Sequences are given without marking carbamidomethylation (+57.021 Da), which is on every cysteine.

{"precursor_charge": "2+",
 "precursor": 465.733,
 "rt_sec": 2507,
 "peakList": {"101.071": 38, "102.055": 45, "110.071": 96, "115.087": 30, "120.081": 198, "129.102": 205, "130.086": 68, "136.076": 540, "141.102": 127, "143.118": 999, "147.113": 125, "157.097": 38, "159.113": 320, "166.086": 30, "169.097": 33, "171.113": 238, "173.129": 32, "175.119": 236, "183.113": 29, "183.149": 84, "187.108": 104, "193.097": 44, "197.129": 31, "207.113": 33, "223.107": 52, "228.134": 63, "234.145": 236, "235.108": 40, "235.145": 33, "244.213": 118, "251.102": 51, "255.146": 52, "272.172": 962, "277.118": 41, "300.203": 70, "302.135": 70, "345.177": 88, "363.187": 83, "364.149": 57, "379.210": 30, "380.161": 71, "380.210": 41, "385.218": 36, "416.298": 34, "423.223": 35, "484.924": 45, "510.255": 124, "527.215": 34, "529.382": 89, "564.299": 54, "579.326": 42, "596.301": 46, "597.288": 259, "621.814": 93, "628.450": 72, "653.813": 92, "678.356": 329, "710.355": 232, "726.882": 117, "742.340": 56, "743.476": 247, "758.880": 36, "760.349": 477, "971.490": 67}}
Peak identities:
m/z 147.113: y1 +K
m/z 234.145: y2 +S
m/z 363.187: y3 +E
m/z 510.255: y4 +F
m/z 597.288: y5 +S
m/z 760.349: y6 +Y
m/z 171.113: b2 +AV
m/z 129.102: y1-H2O
m/z 130.086: y1-NH3
m/z 345.177: y3-H2O
m/z 742.340: y6-H2O
m/z 143.118: a2
m/z 207.113: internal-SF-CO
m/z 223.107: internal-YS-CO
m/z 235.108: internal-SF
m/z 251.102: internal-YS
m/z 277.118: internal-FE
m/z 364.149: internal-SFE
m/z 527.215: internal-YSFE
m/z 102.055: immonium E
m/z 120.081: immonium F
m/z 136.076: immonium Y
Peptide call: AVYSFESK - 99%
Modified residues: none | Formula: C43H63N9O14 | Cleavages seen: 6 of 7 | Source protein: Dipeptidyl-peptidase, putative (EHI_182720, C4LV53) | Position in protein: 346-353 | Species: Entamoeba histolytica | Neutral mass: 929.451 Da

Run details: The sample was prepared from Entamoeba histolytica HM-1:IMSS. Recorded for this sample: strain: HM-1:IMSS; material: trophozoites; genotype: HA-EhRacM overexpression; treatment: DSP crosslinking; medium: BIS medium; extract: anti-HA co-immunoprecipitation eluate. The digesting enzyme was trypsin. Spectra were acquired on Orbitrap Fusion Lumos.